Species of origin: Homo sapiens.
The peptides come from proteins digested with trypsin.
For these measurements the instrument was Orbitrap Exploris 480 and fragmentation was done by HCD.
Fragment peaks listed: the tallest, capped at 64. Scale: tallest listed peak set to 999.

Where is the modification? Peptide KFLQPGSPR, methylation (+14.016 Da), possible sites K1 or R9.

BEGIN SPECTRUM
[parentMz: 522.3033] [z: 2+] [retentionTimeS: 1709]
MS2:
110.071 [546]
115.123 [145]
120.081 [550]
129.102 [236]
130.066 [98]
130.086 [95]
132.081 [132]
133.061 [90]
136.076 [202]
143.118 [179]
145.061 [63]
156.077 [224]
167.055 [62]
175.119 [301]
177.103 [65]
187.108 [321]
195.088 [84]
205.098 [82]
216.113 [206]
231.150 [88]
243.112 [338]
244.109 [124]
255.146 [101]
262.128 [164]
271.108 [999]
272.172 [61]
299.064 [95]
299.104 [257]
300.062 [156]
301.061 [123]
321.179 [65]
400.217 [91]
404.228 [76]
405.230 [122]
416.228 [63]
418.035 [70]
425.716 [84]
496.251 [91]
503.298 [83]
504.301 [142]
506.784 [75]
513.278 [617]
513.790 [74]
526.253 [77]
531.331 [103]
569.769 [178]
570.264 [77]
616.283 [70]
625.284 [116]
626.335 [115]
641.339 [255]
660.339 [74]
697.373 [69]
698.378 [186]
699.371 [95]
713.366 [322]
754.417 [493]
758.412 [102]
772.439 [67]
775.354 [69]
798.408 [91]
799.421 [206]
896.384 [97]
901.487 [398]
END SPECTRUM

K1 accounts for y5 at 513.278, y7 at 754.417 and y8 at 901.487, which R9 cannot do. The modification sits at K1, so the peptide is K[Methyl]FLQPGSPR.

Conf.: strong
Interpreted peaks: [(115.123, "a1"), (120.081, "F immonium"), (175.119, "y1"), (255.146, "y2-NH3"), (272.172, "y2"), (416.228, "y4"), (496.251, "y5-NH3"), (513.278, "y5"), (513.790, "precursor-NH3++"), (531.331, "b4"), (641.339, "y6"), (754.417, "y7"), (772.439, "b7"), (901.487, "y8")]